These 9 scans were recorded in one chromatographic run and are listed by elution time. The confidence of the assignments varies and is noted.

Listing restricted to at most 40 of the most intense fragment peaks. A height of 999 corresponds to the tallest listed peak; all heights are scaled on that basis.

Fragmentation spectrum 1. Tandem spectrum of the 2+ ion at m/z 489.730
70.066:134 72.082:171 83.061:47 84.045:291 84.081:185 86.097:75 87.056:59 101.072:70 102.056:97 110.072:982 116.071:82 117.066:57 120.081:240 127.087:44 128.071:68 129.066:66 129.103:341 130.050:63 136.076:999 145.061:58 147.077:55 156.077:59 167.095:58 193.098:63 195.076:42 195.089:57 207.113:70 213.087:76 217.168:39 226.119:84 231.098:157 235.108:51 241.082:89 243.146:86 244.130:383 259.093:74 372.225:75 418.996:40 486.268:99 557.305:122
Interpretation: EEYANKPQ (confidence 99%)
Fragment assignments:
70.066,immonium P
84.045,immonium E-H2O
84.081,immonium K-NH3
87.056,immonium N
101.072,immonium Q
102.056,a1
129.066,y1-H2O
130.050,y1-NH3
136.076,immonium Y
147.077,y1
226.119,y2-H2O
231.098,a2
241.082,b2-H2O
244.130,y2
259.093,b2
372.225,y3
486.268,y4
557.305,y5

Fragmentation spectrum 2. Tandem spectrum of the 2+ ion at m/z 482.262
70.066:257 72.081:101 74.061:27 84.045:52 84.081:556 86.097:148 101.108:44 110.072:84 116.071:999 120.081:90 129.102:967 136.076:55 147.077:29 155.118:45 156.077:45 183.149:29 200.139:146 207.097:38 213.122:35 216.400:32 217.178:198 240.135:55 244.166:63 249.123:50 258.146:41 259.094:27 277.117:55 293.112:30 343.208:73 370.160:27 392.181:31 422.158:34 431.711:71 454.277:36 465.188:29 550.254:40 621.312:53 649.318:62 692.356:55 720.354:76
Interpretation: KEEYVAKP (confidence 90%)
Fragment assignments:
70.066,immonium P
72.081,immonium V
84.045,immonium E-H2O
84.081,immonium K-NH3
101.108,a1
116.071,y1
136.076,immonium Y
240.135,b2-H2O
244.166,y2
258.146,b2
370.160,b3-NH3
392.181,int(EYV)
422.158,int(EEY)
550.254,b4
649.318,b5
720.354,b6

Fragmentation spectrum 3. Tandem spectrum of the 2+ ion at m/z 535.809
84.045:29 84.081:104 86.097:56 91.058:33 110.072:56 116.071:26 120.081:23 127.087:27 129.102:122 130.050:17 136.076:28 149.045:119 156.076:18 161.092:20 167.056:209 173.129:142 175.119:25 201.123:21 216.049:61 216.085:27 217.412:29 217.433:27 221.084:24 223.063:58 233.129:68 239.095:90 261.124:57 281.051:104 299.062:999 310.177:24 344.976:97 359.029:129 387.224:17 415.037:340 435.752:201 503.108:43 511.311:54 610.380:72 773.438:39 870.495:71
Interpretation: SIPYVAHKR (confidence 95%)
Fragment assignments:
84.081,immonium K-NH3
86.097,immonium L/I
110.072,immonium H
136.076,immonium Y
173.129,a2
175.119,y1
201.123,b2
387.224,y6^2
435.752,y7^2
511.311,y4
610.380,y5
773.438,y6
870.495,y7

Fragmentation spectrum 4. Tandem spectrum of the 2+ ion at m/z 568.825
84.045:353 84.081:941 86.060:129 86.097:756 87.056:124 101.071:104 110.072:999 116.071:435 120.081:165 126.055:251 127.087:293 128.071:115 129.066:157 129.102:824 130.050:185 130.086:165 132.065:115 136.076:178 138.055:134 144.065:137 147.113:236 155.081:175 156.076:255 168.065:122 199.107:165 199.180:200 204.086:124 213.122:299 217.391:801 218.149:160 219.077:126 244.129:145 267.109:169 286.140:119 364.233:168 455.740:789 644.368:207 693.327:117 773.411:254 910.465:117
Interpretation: IIHEAVANAAK (confidence 95%)
Fragment assignments:
84.045,immonium E-H2O
84.081,immonium K-NH3
86.097,immonium L/I
87.056,immonium N
110.072,immonium H
129.102,y1-H2O
130.086,y1-NH3
147.113,y1
199.180,a2
218.149,y2
364.233,b3
455.740,y9^2
644.368,y7
773.411,y8
910.465,y9

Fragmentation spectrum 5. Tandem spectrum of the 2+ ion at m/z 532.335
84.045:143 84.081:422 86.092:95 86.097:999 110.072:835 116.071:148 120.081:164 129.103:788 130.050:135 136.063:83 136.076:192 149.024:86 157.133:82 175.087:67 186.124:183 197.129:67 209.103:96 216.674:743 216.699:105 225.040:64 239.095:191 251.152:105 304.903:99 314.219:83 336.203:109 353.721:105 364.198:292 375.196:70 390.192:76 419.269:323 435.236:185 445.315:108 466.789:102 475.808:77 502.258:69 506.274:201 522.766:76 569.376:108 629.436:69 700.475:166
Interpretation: (+42.01)-ALHAAIKGKL (confidence 98%)
Fragment assignments:
84.081,immonium K-NH3
86.097,immonium L/I
110.072,immonium H
186.124,int(KG)
209.103,int(HA)
251.152,int(LH)
314.219,int(KGK)
336.203,a3
364.198,b3
419.269,y8^2
435.236,b4
445.315,y4
466.789,b9^2
475.808,y9^2
506.274,b5
629.436,y6
700.475,y7

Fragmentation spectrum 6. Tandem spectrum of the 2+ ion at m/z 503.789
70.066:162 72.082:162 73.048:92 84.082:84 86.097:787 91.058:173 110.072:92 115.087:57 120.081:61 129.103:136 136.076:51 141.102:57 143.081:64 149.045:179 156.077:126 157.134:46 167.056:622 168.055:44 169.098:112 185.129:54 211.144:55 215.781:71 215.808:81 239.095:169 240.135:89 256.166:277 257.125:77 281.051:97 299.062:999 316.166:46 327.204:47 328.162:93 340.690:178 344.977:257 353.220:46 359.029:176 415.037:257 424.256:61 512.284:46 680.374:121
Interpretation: AIAAPAIAAHT (confidence 98%)
Fragment assignments:
70.066,immonium P
86.097,immonium L/I
110.072,immonium H
157.134,a2
185.129,b2
240.135,int(AAP)
256.166,b3
257.125,y2
327.204,b4
328.162,y3
340.690,y7^2
353.220,int(IAAP)
424.256,b5
512.284,y5
680.374,y7

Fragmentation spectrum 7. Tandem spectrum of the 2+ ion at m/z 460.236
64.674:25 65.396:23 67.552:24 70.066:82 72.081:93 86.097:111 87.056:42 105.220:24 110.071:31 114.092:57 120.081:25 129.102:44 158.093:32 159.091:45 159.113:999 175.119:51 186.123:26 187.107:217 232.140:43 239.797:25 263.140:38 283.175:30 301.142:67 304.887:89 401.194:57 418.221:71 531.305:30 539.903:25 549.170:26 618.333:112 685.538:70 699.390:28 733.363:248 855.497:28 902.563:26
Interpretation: SVDSLWGR (confidence 90%)
Fragment assignments:
72.081,immonium V
86.097,immonium L/I
158.093,y1-NH3
159.091,immonium W
159.113,a2
175.119,y1
187.107,b2
232.140,y2
401.194,y3-NH3
418.221,y3
531.305,y4
618.333,y5
733.363,y6

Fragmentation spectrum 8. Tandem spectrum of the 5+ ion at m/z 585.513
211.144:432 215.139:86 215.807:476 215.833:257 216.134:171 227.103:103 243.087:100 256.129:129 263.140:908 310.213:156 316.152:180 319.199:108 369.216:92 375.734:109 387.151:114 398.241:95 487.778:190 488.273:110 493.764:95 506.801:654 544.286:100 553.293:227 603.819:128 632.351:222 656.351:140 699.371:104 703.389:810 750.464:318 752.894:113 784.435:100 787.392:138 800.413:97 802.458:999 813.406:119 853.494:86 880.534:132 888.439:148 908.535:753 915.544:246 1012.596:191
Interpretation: not identified

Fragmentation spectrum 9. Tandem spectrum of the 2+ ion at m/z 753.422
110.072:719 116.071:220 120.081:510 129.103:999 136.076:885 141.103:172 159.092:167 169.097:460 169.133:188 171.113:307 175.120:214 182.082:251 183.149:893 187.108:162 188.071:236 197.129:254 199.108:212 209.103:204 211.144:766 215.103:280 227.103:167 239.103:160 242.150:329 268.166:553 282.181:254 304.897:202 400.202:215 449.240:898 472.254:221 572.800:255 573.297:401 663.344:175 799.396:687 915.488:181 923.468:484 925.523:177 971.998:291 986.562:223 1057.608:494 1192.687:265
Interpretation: APLIKSAAYAAPLGY (confidence 90%)
Fragment assignments:
136.076,immonium Y
141.103,a2
169.097,b2
182.082,y1
239.103,y2
268.166,int(PLG)
282.181,b3
449.240,y4
986.562,b10
1057.608,b11

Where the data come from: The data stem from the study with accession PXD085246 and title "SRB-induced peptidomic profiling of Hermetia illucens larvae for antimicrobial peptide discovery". Sample origin: Hermetia illucens. Sample details: material: whole larvae; time: fifth-instar larvae, 24 h after challenge; treatment: untreated control; extract: 8 M urea lysate, ultrafiltration filtrate (peptides). Protease digestion: not performed. Recorded with HCD fragmentation (instrument: Q Exactive HF-X).